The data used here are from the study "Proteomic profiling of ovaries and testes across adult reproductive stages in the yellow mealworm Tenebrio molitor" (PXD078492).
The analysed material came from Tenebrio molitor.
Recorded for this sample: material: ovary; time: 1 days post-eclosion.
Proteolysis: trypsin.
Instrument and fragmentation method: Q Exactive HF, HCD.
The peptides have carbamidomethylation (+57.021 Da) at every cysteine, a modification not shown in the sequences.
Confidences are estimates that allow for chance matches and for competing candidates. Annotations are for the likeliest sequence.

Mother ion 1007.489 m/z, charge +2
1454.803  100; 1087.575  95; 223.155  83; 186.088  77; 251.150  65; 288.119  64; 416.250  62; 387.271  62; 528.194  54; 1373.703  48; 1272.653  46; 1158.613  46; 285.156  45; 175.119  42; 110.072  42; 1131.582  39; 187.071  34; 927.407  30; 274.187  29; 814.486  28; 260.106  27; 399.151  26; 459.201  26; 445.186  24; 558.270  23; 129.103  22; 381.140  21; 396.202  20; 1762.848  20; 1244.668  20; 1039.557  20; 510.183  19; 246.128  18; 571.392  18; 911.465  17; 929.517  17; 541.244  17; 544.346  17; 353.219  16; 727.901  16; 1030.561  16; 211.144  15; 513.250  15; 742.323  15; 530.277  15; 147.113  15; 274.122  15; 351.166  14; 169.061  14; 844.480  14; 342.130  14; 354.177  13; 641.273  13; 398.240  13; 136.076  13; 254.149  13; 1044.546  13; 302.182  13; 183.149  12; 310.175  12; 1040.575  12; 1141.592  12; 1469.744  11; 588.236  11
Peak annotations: 175.119 y1, 274.187 y2, 288.119 ETG internal, 342.130 b3, 381.140 b4-H2O, 387.271 y3, 399.151 b4, 510.183 b5-H2O, 528.194 b5, 571.392 y5, 641.273 b6, 742.323 b7, 814.486 y7, 927.407 b9, 1030.561 y9, 1087.575 y10, 1141.592 y11-NH3, 1158.613 y11, 1272.653 y12, 1373.703 y13
Top hit: (-17.03)-QETGELTNAGTDNEAIIVR (confidence 0.99)
Modifications: cyclisation to pyroglutamate on the N-terminus
Chemical formula: C83H136N24O34
Matched intensity: 38%
Bonds covered: 13 of 18
From protein: Uncharacterized protein (GEV33_010524, A0A8J6HDV0)
Measured neutral mass: 2012.963 Da
Residues whose order the peaks leave open: Q1-T3, T11-D12, N13-E14, A15-I16
Apparently also in the isolation window: GQVCLPIISAENWKPATK, 2+, precursor 1006.54. Ions: 147.113 y1, 186.088 b2, 285.156 b3, 416.250 y4, 445.186 b4, 544.346 y5, 558.270 b5, 1039.557 b10, 1044.546 y9, 1131.582 y10, 1244.668 y11, 1454.803 y13